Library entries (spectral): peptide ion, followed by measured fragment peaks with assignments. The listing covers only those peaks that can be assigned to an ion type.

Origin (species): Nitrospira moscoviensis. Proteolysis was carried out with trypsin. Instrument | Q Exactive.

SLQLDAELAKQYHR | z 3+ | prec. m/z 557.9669
[136.076,1555] imm. Y
[173.129,9999] a2
[175.119,2903] y1
[201.087,646] int(AE)
[201.124,1753] b2
[214.155,794] int(LQ-CO)
[229.118,545] int(LD)
[242.150,559] int(LQ)
[312.180,586] y2
[316.114,825] int(DAE)
[329.183,558] b3
[429.199,563] int(LDAE)
[475.242,701] y3
[603.301,1393] y4
[615.815,828] y10++
[672.355,638] y11++
[727.879,934] y12-NH3++
[731.395,1529] y5
[802.432,2057] y6
[915.514,1130] y7
[1044.557,585] y8
[1230.628,592] y10
Probability: 0.99

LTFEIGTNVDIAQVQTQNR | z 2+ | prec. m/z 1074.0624
[175.119,1916] y1
[187.145,1147] a2
[197.129,2042] b2-H2O
[215.139,2293] b2
[221.128,1473] int(TF-CO)
[249.124,3012] int(TF)
[272.136,674] y2-NH3
[277.119,5829] int(FE)
[289.163,1317] y2
[344.197,5253] b3-H2O
[360.157,792] int(TFE-H2O)
[362.206,1068] b3
[372.191,751] int(GTNV)
[378.167,3169] int(TFE)
[390.203,1798] int(FEI)
[417.221,1089] y3
[463.257,2158] a4
[473.241,1643] b4-H2O
[491.251,5224] b4
[501.239,767] y4-NH3
[518.271,3662] y4
[586.326,638] b5-H2O
[629.305,701] y5-NH3
[646.327,5307] y5
[745.396,3586] y6
[873.454,3869] y7
[944.491,7641] y8
[1057.576,5405] y9
[1172.604,7680] y10
[1271.677,2619] y11
[1368.689,613] y12-NH3
[1385.712,3278] y12
[1486.763,2759] y13
[1525.774,1095] y14-H2O
[1526.767,1581] y14-NH3
[1543.786,9999] y14
[1656.882,2397] y15
Probability: 0.99

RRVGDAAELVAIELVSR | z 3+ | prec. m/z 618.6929
[157.134,1151] int(AI-CO)
[175.119,3879] y1
[185.129,1006] int(AI)
[215.140,1015] int(EL-CO)
[243.134,1184] int(EL)
[292.667,9999] b5++
[363.706,865] b7++
[428.226,9628] b8++
[474.306,3054] y4
[484.769,5356] b9++
[534.303,3398] b10++
[567.302,873] b5-NH3
[569.821,2912] b11++
[603.347,4172] y5
[690.885,2479] b13++
[709.380,881] b7-NH3
[716.433,3508] y6
[787.468,7831] y7
[838.415,1632] b8-NH3
[855.446,868] b8
[886.541,3369] y8
[951.503,1023] b9-NH3
[999.621,1449] y9
[1270.744,1775] y12
Probability: 0.99

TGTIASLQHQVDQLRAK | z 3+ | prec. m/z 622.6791
[129.103,6967] y1-H2O
[131.082,3486] a2
[159.077,7987] b2
[187.145,7719] int(TI-CO)
[197.128,2173] int(TI-H2O)
[201.123,1789] y2-NH3
[215.140,1877] int(TI)
[242.114,7421] b3-H2O
[242.150,1719] int(LQ)
[260.124,6596] b3
[266.124,2108] int(QH)
[355.198,2491] b4-H2O
[547.808,4611] y9++
[603.327,2710] y10-NH3++
[615.396,6445] y5
[668.380,1800] y11++
[711.897,4399] y12++
[730.422,5683] y6
[738.416,1747] y13-H2O++
[738.904,2541] y13-NH3++
[747.414,9999] y13++
[803.960,2468] y14++
[829.488,6410] y7
[957.549,6054] y8
[1094.605,6078] y9
Probability: 0.99